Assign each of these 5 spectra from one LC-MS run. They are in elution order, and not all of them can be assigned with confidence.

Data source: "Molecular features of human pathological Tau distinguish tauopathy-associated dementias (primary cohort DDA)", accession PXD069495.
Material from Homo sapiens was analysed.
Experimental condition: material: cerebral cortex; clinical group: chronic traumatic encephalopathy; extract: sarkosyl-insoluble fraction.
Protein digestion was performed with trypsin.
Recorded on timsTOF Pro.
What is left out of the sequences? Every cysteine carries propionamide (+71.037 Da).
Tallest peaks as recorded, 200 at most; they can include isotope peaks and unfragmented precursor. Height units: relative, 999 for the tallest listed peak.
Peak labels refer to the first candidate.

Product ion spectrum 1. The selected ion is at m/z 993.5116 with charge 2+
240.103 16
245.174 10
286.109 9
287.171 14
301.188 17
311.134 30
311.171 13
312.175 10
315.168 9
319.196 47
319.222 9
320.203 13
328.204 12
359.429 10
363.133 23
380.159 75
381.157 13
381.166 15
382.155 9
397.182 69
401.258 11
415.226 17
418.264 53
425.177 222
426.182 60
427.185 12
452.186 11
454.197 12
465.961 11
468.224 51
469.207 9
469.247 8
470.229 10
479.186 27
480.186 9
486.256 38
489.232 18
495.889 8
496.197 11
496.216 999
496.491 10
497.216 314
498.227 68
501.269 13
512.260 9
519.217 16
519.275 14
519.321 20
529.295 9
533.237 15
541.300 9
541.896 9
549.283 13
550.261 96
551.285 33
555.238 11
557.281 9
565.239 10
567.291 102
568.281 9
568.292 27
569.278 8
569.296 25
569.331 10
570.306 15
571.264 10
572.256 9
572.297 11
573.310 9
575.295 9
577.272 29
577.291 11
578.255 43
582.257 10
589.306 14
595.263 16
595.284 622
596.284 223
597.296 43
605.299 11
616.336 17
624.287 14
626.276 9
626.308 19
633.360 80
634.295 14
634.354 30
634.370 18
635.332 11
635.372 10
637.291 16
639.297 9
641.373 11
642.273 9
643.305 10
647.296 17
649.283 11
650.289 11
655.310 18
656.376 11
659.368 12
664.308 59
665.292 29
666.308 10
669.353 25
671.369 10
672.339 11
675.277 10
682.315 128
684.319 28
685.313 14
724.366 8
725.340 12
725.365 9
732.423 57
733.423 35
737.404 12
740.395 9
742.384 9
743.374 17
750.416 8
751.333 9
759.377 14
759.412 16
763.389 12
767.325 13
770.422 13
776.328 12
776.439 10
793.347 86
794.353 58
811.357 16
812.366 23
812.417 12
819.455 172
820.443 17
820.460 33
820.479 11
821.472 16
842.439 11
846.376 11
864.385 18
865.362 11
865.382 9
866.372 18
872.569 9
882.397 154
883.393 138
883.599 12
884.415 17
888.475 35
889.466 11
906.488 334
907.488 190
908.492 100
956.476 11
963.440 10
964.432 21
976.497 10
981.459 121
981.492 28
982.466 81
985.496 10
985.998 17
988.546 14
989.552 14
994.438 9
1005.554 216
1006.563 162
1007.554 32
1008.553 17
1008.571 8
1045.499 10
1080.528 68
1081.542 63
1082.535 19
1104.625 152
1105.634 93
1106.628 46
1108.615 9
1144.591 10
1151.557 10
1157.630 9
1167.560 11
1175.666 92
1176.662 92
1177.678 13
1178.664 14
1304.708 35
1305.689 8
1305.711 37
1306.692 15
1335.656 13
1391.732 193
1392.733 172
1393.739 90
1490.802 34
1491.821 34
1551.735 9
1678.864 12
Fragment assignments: 319.20 y3 +ATK; 418.26 y4 +V; 633.36 y6 +NT; 732.42 y7 +V; 819.46 y8 +S; 906.49 y9 +S; 1005.55 y10 +V; 1104.63 y11 +V; 1175.67 y12 +A; 1304.71 y13 +E; 1391.73 y14 +S; 1490.80 y15 +V; 311.13 b3 +[Glu->pyro-Glu]-EQA; 425.18 b4 +N; 496.22 b5 +A; 595.28 b6 +V; 682.32 b7 +S; 811.36 b8 +E; 882.40 b9 +A; 981.46 b10 +V; 1080.53 b11 +V; 1167.56 b12 +S; 301.19 y3-H2O; 616.34 y6-NH3; 888.48 y9-H2O; 889.47 y9-NH3; 479.19 b5-NH3; 577.27 b6-H2O; 578.26 b6-NH3; 664.31 b7-H2O; 665.29 b7-NH3; 793.35 b8-H2O; 864.39 b9-H2O; 865.36 b9-NH3; 963.44 b10-H2O; 964.43 b10-NH3; 1335.66 b14-H2O; 1551.74 b16-NH3; 397.18 a4; 567.29 a6; 315.17 int VNT; 320.20 y3 13C; 426.18 b4 13C; 427.19 b4 13C2; 480.19 b5-NH3 13C; 497.22 b5 13C; 568.29 a6 13C; 596.28 b6 13C; 733.42 y7 13C; 794.35 b8-H2O 13C; 820.46 y8 13C; 865.38 b9-H2O 13C; 883.39 b9 13C; 907.49 y9 13C; 908.49 y9 13C2; 982.47 b10 13C; 1006.56 y10 13C; 1105.63 y11 13C; 1106.63 y11 13C2; 1176.66 y12 13C; 1305.71 y13 13C; 1392.73 y14 13C; 1393.74 y14 13C2
First choice: [Glu->pyro-Glu]-EQANAVSEAVVSSVNTVATK (prob. 0.75)

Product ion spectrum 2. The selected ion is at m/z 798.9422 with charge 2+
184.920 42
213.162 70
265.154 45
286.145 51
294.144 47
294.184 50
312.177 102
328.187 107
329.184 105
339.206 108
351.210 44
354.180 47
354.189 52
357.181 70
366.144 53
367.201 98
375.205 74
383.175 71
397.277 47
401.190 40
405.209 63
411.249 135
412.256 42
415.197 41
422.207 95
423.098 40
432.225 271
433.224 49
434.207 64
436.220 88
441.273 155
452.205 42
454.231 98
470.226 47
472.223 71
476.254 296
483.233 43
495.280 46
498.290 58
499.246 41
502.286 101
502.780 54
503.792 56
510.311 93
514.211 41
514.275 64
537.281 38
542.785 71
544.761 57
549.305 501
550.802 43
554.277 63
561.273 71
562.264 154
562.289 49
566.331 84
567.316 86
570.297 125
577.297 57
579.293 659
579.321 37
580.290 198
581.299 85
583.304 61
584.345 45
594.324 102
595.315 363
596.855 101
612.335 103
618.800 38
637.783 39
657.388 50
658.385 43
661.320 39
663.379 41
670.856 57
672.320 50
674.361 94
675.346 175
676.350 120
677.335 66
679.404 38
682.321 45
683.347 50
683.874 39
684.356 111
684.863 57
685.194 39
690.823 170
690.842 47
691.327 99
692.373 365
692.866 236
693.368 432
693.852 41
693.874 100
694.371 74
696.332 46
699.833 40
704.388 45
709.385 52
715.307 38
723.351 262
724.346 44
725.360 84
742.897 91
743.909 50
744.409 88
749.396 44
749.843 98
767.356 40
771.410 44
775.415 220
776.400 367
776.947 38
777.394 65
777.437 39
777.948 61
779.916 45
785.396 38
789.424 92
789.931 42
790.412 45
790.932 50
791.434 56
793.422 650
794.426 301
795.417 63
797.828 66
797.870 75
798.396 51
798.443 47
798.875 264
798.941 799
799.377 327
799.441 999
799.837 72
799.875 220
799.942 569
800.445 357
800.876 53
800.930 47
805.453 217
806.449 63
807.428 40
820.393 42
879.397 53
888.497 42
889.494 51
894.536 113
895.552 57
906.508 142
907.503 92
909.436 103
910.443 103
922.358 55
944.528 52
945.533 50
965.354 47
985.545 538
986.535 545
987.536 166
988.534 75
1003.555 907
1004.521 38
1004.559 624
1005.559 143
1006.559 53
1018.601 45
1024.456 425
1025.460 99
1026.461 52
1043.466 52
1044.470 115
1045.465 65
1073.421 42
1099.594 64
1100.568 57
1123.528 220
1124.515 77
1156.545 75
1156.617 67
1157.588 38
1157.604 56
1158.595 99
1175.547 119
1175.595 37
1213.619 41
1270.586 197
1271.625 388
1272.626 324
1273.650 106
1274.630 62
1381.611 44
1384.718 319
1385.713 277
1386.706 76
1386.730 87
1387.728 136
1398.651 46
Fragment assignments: 432.23 y3 +QER; 579.29 y4 +F; 692.37 y5 +I; 793.42 y6 +T; 906.51 y7 +I; 1003.56 y8 +P; 502.29 y8++; 1271.63 y11 +N[Ammonia-loss]GN; 1384.72 y12 +I; 692.87 y12++; 213.16 b2 +LV; 594.32 b6; 1018.60 b10; 415.20 y3-NH3; 561.27 y4-H2O; 562.26 y4-NH3; 675.35 y5-NH3; 775.42 y6-H2O; 776.40 y6-NH3; 889.49 y7-NH3; 985.55 y8-H2O; 986.54 y8-NH3; 1099.59 y9-H2O; 1100.57 y9-NH3; 550.80 y9-NH3++; 1156.62 y10-H2O; 1157.60 y10-NH3; 683.87 y12-H2O++; 684.36 y12-NH3++; 577.30 b6-NH3; 674.36 b7-NH3; 888.50 b9-NH3; 566.33 a6; 798.94 precursor++; 366.14 int N[Ammonia-loss]GNP; 676.35 y5-NH3 13C; 684.86 y12-NH3++ 13C; 794.43 y6 13C; 799.44 precursor++ 13C; 799.94 precursor++ 13C2; 800.45 precursor++ 13C3; 987.54 y8-NH3 13C; 988.53 y8-NH3 13C2; 1004.56 y8 13C; 1005.56 y8 13C2; 1006.56 y8 13C3; 1272.63 y11 13C; 1385.71 y12 13C; 1386.71 y12 13C2
First choice: LVIN[Ammonia-loss]GNPITIFQER (prob. 0.40) or LVINGN[Ammonia-loss]PITIFQER (prob. 0.35)
Too few site-determining ions to place the modification firmly.

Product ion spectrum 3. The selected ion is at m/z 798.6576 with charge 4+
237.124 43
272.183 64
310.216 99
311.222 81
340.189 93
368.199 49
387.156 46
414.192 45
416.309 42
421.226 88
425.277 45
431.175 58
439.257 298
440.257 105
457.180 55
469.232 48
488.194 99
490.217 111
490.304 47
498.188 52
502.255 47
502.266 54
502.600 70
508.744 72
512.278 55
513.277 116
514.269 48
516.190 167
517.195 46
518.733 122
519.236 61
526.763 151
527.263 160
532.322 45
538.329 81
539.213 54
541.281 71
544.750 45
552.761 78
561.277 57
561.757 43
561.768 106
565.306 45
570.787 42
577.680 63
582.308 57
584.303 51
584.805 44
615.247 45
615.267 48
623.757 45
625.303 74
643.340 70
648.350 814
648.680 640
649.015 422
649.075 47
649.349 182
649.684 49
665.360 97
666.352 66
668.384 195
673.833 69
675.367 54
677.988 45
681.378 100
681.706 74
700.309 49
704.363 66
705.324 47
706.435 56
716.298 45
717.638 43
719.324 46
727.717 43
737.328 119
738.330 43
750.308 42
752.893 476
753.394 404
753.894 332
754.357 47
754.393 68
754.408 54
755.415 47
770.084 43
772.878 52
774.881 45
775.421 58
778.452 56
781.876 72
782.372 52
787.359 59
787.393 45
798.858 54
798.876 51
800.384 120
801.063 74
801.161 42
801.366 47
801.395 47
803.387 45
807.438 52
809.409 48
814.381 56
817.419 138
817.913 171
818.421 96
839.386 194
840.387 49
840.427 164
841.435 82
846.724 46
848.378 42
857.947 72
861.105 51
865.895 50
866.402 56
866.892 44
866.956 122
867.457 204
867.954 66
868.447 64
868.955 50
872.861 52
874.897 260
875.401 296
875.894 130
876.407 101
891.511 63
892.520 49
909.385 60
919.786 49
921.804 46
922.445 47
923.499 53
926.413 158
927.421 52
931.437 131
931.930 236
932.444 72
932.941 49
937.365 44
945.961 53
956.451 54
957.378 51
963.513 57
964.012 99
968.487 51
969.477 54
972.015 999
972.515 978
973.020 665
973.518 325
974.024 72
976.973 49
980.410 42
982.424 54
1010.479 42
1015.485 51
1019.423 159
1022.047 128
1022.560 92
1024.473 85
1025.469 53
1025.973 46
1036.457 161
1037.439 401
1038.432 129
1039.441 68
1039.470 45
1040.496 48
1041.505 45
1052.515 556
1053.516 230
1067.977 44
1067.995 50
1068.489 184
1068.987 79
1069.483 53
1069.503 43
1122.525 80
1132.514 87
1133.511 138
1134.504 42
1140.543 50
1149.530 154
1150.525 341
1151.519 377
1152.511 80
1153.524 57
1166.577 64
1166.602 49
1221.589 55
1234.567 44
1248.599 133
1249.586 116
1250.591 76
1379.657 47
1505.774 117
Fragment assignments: 668.38 y5; 840.43 y7 +GD; 1052.52 y9 +PD; 526.76 y9++; 704.36 y12++ +EIL; 752.89 y13++ +P; 502.27 y13+++; 817.42 y14++ +E; 866.96 y15++ +V; 923.50 y16++ +I; 972.02 y17++ +P; 648.35 y17+++; 681.38 y18+++ +V; 919.79 y24+++; 737.33 b6; 980.41 b8 +QN[Deamidated]; 1037.44 b9 +G; 1150.53 b10 +I; 1249.59 b11 +V; 469.23 y8-H2O++; 857.95 y15-H2O++; 963.51 y17-NH3++; 1505.77 y27-H2O++; 719.32 b6-H2O; 848.38 b7-NH3; 1019.42 b9-H2O; 1132.51 b10-H2O; 1133.51 b10-NH3; 1379.66 b25-H2O++; 1122.53 a10; 1221.59 a11; 310.22 int IVP; 340.19 int PEI; 431.18 int CQQ; 439.26 int PIVE; 440.26 int PIVE 13C; 502.60 y13+++ 13C; 527.26 y9++ 13C; 648.68 y17+++ 13C; 649.02 y17+++ 13C2; 649.35 y17+++ 13C3; 738.33 b6 13C; 753.39 y13++ 13C; 753.89 y13++ 13C2; 754.39 y13++ 13C3; 841.44 y7 13C; 867.46 y15++ 13C; 867.95 y15++ 13C2; 964.01 y17-NH3++ 13C; 972.52 y17++ 13C; 973.02 y17++ 13C2; 973.52 y17++ 13C3; 1053.52 y9 13C; 1151.52 b10 13C; 1250.59 b11 13C
First choice: YASICQQN[Deamidated]GIVPIVEPEILPDGDHDLKR (prob. 0.60) or YASICQQNGIVPIVEPEILPDGDHDLKR isolated at M+1 (prob. 0.15)

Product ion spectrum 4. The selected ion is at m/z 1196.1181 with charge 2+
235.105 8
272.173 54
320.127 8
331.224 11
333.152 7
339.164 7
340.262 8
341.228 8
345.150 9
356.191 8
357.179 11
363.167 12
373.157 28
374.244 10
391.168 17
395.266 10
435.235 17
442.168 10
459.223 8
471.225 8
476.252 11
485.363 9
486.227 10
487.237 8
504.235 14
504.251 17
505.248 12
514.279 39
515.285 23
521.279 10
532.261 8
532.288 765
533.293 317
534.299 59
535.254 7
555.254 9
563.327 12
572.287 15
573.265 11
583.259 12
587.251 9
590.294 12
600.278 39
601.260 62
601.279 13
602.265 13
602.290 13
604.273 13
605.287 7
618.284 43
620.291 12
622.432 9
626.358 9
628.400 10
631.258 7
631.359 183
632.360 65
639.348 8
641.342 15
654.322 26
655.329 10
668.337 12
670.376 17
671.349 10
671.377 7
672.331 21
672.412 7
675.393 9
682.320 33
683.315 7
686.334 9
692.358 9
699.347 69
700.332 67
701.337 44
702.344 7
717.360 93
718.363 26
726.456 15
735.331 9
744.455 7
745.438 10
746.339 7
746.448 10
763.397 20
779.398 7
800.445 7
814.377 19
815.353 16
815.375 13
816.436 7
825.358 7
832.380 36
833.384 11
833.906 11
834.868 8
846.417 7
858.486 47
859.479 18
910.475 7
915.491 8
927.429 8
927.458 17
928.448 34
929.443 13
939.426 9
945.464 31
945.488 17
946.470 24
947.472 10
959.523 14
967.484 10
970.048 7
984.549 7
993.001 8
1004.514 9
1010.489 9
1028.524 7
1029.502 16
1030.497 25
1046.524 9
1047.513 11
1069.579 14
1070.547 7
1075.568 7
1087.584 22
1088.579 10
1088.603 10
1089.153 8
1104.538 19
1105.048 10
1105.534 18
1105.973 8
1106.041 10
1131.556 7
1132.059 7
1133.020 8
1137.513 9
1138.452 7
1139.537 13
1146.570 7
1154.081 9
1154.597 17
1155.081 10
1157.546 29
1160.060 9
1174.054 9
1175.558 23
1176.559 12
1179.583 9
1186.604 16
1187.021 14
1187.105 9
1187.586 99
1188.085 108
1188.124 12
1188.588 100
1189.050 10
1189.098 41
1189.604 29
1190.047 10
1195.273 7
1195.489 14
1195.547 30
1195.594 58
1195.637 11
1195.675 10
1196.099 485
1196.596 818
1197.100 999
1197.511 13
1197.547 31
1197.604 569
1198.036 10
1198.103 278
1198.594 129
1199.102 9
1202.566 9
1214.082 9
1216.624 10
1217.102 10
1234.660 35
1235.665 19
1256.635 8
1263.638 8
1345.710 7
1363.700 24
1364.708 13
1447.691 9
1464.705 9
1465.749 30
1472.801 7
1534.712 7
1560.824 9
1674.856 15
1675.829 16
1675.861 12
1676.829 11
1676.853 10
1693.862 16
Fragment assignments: 272.17 y2 +PR; 435.24 y3 +Y; 532.29 y4 +P; 631.36 y5 +V; 744.46 y6 +L; 858.49 y7 +N; 959.52 y8 +T; 1087.58 y9 +Q; 1234.66 y10 +F; 1363.70 y11 +E; 1674.86 y14 +DLT[Dehydrated]; 320.13 b3 +FDG; 391.17 b4 +A; 504.25 b5 +L; 618.28 b6 +N; 717.36 b7 +V; 832.38 b8 +D; 945.46 b9 +L; 1028.52 b10 +T[Dehydrated]; 1157.55 b11 +E; 514.28 y4-H2O; 1069.58 y9-H2O; 1070.55 y9-NH3; 1216.62 y10-H2O; 1345.71 y11-H2O; 373.16 b4-H2O; 486.23 b5-H2O; 600.28 b6-H2O; 601.26 b6-NH3; 699.35 b7-H2O; 700.33 b7-NH3; 814.38 b8-H2O; 815.35 b8-NH3; 927.46 b9-H2O; 928.45 b9-NH3; 1010.49 b10-H2O; 1139.54 b11-H2O; 235.11 a2; 363.17 a4; 476.25 a5; 590.29 a6; 1187.59 precursor-NH3++; 1196.10 precursor++; 356.19 int GALN; 357.18 int DGAL; 515.29 y4-H2O 13C; 533.29 y4 13C; 534.30 y4 13C2; 601.28 b6-H2O 13C; 602.27 b6-NH3 13C; 632.36 y5 13C; 701.34 b7-NH3 13C; 702.34 b7-NH3 13C2; 718.36 b7 13C; 815.38 b8-H2O 13C; 833.38 b8 13C; 946.47 b9 13C; 947.47 b9 13C2; 1088.58 y9 13C; 1188.09 precursor-NH3++ 13C; 1188.59 precursor-NH3++ 13C2; 1189.10 precursor-NH3++ 13C3; 1196.60 precursor++ 13C; 1197.10 precursor++ 13C2; 1197.60 precursor++ 13C3; 1235.67 y10 13C; 1364.71 y11 13C; 1675.86 y14 13C; 1676.85 y14 13C2
First choice: FDGALNVDLT[Dehydrated]EFQTNLVPYPR (prob. 0.85)

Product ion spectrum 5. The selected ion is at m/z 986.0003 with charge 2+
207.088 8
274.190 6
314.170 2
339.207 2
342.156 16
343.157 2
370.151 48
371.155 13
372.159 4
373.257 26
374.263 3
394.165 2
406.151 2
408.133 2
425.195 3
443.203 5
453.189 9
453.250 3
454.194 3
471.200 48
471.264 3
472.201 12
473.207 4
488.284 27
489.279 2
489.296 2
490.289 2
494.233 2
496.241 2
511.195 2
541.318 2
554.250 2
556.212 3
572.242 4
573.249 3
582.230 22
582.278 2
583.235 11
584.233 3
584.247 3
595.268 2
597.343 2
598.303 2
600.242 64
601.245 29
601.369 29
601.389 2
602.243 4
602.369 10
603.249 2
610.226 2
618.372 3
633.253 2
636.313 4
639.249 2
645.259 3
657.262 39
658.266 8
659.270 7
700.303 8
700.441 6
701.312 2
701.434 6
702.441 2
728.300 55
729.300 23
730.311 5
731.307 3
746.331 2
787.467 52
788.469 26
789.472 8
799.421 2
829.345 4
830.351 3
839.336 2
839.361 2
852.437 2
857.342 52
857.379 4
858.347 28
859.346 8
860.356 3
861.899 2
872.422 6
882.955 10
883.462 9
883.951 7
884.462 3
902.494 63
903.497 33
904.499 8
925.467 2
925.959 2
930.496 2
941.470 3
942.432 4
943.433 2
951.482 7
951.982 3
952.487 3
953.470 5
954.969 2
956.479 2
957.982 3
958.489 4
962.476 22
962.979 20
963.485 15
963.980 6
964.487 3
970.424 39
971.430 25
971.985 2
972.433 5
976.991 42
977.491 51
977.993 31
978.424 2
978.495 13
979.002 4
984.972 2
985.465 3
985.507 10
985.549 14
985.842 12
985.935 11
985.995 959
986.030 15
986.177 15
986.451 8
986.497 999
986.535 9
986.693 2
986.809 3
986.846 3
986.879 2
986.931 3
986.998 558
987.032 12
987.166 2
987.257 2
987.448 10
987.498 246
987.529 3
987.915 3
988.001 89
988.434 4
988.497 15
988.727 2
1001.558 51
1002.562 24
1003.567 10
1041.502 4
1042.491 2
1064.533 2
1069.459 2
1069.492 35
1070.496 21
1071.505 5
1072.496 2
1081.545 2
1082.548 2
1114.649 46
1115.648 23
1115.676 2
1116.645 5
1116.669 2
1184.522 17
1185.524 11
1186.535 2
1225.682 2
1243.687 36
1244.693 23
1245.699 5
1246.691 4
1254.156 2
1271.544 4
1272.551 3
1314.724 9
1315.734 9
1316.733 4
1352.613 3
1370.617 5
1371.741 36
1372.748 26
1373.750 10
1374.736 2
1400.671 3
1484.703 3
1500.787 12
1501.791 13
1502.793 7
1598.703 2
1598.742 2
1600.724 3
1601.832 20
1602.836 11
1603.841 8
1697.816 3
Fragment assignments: none made
First choice: unidentified